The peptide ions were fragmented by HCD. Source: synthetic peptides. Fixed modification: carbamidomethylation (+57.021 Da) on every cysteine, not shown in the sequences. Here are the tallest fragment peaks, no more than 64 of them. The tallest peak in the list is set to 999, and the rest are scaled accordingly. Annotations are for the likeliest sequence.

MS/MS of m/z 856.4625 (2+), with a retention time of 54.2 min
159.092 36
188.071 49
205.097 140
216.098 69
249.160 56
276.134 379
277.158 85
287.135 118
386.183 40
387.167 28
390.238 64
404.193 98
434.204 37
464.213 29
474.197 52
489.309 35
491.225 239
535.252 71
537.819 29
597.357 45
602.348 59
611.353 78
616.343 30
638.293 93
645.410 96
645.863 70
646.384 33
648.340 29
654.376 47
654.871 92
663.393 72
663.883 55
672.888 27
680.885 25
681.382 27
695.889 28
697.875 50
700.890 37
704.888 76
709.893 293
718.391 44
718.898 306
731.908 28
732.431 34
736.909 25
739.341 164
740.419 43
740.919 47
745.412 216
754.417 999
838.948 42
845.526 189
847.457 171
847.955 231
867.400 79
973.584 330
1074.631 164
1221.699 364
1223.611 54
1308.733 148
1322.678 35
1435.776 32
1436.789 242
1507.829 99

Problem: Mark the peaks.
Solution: 205.10 [y1 +W], 276.13 [y2 +A], 404.19 [y3 +Q], 491.23 [y4 +S], 638.29 [y5 +F], 739.34 [y6 +T], 867.40 [y7 +Q], 1223.61 [y10 +RSL], 1322.68 [y11 +V], 1435.78 [y12 +L], 718.39 [y12^2], 277.16 [b2 +YL], 390.24 [b3 +L], 489.31 [b4 +V], 645.41 [b5 +R], 845.53 [b7 +SL], 973.58 [b8 +Q], 1074.63 [b9 +T], 537.82 [b9^2], 1221.70 [b10 +F], 611.35 [b10^2], 1308.73 [b11 +S], 654.87 [b11^2], 1436.79 [b12 +Q], 718.90 [b12^2], 1507.83 [b13 +A], 754.42 [b13^2], 386.18 [y3-H2O], 387.17 [y3-NH3], 474.20 [y4-NH3], 602.35 [b10-H2O^2], 645.86 [b11-H2O^2], 709.89 [b12-H2O^2], 745.41 [b13-H2O^2], 249.16 [a2], 847.46 [p-H2O^2], 847.96 [p-NH3^2], 216.10 [internal SQ], 287.14 [internal SQA], 434.20 [internal FSQA], 464.21 [internal QTFS], 159.09 [immonium W]

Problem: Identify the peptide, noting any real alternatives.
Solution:
  YLLVRSLQTFSQAW - secure

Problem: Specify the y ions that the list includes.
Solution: y1, y2, y3, y4, y5, y6, y7, y10, y11 and y12.